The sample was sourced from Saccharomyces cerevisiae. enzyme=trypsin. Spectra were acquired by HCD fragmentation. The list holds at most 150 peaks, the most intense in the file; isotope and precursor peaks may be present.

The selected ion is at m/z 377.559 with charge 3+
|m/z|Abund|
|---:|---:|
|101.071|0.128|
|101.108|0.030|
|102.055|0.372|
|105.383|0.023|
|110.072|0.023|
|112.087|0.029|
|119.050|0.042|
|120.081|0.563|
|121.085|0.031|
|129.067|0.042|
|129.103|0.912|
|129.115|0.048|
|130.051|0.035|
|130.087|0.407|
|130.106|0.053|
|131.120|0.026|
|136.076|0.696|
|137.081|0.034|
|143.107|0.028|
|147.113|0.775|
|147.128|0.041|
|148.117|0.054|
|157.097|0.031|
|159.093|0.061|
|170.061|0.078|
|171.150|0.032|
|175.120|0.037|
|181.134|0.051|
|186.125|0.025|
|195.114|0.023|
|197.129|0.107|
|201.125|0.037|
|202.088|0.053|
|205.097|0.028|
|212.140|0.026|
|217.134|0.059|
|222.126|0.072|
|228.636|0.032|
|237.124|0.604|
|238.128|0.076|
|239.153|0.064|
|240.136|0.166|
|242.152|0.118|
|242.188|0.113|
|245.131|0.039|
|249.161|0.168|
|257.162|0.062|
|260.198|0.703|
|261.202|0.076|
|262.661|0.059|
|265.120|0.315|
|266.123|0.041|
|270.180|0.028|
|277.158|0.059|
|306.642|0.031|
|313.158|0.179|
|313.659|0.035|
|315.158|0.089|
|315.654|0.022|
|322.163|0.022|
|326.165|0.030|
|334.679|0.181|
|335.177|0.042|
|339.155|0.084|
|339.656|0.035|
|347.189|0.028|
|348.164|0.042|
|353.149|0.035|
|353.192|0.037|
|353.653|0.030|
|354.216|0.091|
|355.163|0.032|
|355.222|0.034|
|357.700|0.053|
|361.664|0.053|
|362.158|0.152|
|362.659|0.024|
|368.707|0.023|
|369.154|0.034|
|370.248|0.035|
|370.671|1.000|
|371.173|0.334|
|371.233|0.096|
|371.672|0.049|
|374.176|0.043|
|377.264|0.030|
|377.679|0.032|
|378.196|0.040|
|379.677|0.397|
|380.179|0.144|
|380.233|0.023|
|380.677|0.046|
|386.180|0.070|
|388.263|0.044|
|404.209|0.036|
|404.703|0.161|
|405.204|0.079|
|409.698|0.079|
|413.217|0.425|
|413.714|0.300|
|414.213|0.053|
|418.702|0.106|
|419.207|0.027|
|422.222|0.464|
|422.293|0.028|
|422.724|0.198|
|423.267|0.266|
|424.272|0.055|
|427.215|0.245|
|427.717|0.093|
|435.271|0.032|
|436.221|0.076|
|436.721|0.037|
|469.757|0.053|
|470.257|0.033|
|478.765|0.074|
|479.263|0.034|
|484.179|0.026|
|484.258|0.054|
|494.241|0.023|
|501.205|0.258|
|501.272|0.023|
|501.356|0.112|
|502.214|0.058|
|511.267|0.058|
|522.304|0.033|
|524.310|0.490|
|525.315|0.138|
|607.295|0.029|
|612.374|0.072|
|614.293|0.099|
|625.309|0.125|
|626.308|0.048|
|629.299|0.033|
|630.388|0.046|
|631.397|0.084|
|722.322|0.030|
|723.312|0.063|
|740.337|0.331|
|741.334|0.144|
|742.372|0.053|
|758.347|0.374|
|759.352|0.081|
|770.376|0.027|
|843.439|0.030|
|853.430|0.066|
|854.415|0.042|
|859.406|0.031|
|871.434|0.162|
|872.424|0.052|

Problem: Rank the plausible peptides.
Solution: {"KQPFELQIK": "99%"}

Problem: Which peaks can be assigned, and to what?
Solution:
147.113 y1
260.198 y2
388.263 y3
630.388 y5
257.162 b2
354.216 b3
129.103 y1-H2O
130.087 y1-NH3
242.188 y2-H2O
370.248 y3-H2O
371.233 y3-NH3
612.374 y5-H2O
239.153 b2-H2O
240.136 b2-NH3
484.258 b4-NH3
101.108 a1
374.176 internal PFE
101.071 Q immonium
102.055 E immonium
120.081 F immonium
121.085 F immonium isotope
148.117 y1 isotope
261.202 y2 isotope
355.222 b3 isotope

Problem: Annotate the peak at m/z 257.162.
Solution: What appears at m/z 257.162 is b2, namely the first 2 residues (KQ), charge 1+.

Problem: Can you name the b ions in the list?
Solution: b2 and b3.